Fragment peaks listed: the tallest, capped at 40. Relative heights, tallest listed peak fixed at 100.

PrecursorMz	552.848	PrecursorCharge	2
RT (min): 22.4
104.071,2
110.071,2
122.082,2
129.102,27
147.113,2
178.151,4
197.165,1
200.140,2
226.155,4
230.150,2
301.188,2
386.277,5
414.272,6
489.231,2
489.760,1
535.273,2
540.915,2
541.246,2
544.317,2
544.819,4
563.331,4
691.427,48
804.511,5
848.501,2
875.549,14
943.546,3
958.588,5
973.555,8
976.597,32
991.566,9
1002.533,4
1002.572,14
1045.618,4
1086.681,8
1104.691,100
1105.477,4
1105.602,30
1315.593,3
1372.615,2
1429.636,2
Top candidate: KTAIPYKRK
Estimated confidence: secure
Calculated monoisotopic mass: 1103.6815 Da
Bond coverage: 5 of 8
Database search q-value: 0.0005
Protein's organism: Homo sapiens
Residues whose order the peaks leave open: P5-R8
Fragment ions:
104.071,2 n/a
110.071,2 n/a
122.082,2 n/a
129.102,27 y1-H2O
147.113,2 y1
178.151,4 n/a
197.165,1 n/a
200.140,2 n/a
226.155,4 n/a
230.150,2 b2
301.188,2 b3
386.277,5 a4
414.272,6 b4
489.231,2 n/a
489.760,1 n/a
535.273,2 n/a
540.915,2 n/a
541.246,2 n/a
544.317,2 n/a
544.819,4 n/a
563.331,4 n/a
691.427,48 y5
804.511,5 y6
848.501,2 n/a
875.549,14 y7
943.546,3 n/a
958.588,5 b8
973.555,8 n/a
976.597,32 y8
991.566,9 n/a
1002.533,4 n/a
1002.572,14 n/a
1045.618,4 n/a
1086.681,8 n/a
1104.691,100 parent
1105.477,4 n/a
1105.602,30 n/a
1315.593,3 n/a
1372.615,2 n/a
1429.636,2 n/a

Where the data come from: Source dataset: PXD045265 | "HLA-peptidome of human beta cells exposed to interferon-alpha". The sample comes from Homo sapiens. Conditions of this sample: strain: ECN90 beta-cell line; material: pancreatic beta cells; treatment: interferon-alpha; fraction: odd HPLC fractions pool. The experiment did not involve protease digestion of the sample. Spectra from Q Exactive HF.